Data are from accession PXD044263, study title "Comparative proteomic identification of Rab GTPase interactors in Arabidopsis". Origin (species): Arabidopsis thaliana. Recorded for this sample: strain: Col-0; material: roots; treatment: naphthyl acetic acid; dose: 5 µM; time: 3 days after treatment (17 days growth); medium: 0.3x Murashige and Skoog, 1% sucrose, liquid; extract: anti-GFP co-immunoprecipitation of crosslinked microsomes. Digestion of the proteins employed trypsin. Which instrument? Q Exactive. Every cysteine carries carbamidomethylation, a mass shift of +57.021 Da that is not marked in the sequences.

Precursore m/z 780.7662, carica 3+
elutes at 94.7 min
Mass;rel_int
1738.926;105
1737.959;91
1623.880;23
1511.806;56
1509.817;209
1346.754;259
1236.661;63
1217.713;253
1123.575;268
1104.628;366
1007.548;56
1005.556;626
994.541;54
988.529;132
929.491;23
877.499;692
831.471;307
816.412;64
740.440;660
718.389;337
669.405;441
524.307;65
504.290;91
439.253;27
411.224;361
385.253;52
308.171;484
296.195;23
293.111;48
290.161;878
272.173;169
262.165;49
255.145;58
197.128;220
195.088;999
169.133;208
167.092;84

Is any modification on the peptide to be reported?
Negative.

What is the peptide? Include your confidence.
HGLPVVDLYELVQHAGNILPR, firm

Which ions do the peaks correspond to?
{"a2+": 167.092, "PV-CO internal": 169.133, "b2+": 195.088, "PV internal": 197.128, "y2-NH3+": 255.145, "y2+": 272.173, "b3-H2O+": 290.161, "YE internal": 293.111, "PVV internal": 296.195, "b3+": 308.171, "y3+": 385.253, "PVVD internal": 411.224, "y8++": 439.253, "b5+": 504.290, "PVVDL internal": 524.307, "y6+": 669.405, "b7+": 718.389, "y7+": 740.440, "b8+": 831.471, "y8+": 877.499, "y9-NH3+": 988.529, "b9+": 994.541, "y9+": 1005.556, "y10+": 1104.628, "b10+": 1123.575, "y11+": 1217.713, "b11+": 1236.661, "y12+": 1346.754, "y13+": 1509.817}

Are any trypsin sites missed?
Missed cleavages: none.

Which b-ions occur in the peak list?
b2, b3, b5, b7, b8, b9, b10 and b11.

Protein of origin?
Vacuolar protein sorting-associated protein 35B (VPS35B, F4I0P8), residues 85 to 105; number of other genes with the same peptide: 3.